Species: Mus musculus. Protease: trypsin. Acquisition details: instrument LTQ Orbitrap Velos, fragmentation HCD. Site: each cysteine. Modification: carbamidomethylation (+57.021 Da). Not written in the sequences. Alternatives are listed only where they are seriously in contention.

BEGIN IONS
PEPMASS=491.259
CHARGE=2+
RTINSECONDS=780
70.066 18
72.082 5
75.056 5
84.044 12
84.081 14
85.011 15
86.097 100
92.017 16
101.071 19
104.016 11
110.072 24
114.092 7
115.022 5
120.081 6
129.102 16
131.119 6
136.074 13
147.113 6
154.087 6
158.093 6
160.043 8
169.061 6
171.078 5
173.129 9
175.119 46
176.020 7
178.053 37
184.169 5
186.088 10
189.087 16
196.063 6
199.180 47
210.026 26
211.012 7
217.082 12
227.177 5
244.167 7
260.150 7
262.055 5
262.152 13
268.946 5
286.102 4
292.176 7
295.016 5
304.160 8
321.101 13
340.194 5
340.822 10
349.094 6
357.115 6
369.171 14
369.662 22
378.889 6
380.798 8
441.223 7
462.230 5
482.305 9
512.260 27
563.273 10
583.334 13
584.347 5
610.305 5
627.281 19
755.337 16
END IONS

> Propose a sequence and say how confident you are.
  LLQDAHER (confidence 99%)

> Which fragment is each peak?
86.10	immonium L/I
199.18	a2
175.12	y1
512.26	y4
110.07	immonium H
369.66	y6-NH3²⁺
627.28	y5
101.07	immonium Q
755.34	y6
369.17	y6-H2O²⁺
84.04	immonium E-H2O
304.16	y2
441.22	y3
158.09	y1-NH3
227.18	b2